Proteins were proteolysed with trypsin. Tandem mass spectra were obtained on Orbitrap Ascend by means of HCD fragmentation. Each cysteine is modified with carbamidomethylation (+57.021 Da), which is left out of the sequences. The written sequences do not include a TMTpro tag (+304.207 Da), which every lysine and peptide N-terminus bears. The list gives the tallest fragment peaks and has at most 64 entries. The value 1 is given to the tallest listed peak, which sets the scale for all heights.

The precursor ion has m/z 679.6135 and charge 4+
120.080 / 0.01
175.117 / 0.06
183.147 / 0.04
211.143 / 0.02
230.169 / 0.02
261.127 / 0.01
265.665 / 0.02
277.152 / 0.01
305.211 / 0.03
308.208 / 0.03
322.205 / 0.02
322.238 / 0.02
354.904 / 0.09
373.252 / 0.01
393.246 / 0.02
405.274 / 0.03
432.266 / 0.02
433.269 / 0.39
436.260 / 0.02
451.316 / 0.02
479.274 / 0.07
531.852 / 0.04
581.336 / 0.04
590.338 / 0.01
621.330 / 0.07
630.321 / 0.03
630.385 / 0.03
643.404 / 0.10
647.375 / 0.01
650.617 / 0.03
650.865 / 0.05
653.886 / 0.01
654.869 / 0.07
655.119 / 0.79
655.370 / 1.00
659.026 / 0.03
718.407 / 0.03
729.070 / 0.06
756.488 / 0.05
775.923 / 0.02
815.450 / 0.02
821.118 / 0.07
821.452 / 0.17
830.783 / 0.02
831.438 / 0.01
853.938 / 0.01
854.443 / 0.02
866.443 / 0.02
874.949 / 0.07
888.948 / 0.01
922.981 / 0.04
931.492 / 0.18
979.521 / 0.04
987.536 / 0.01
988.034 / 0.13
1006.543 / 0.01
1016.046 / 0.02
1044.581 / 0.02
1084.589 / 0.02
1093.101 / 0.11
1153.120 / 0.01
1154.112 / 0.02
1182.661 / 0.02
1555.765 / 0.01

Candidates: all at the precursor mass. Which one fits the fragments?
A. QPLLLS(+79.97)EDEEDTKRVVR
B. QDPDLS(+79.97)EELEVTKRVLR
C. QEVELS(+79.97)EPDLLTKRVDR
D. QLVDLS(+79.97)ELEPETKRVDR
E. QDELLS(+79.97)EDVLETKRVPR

Answer: A, QPLLLS(+79.97)EDEEDTKRVVR. A count of matched b and y ions gives 13 for A, 3 for B, 2 for C, 2 for D and 4 for E.

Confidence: near certain
Marked peaks: 175.12: y1, 183.15: internal PL-28, 211.14: internal PL, 305.21: intact tag, 354.90: y6^3, 373.25: y3, 393.25: y7^3, 405.27: a1, 433.27: b1, 436.26: y8^3, 479.27: y9^3, 531.85: y6^2, 643.40: b3, 653.89: y8^2, 655.12: precursor-98^4, 655.37: precursor-98^4 isotope, 718.41: y9^2, 756.49: b4, 775.92: y10^2, 831.44: y11-18^2, 874.95: y12-98^2, 931.49: y13-98^2, 988.03: y14-98^2, 1044.58: y15-98^2, 1093.10: y16-98^2, 1182.66: b8-98, 1555.77: b11-98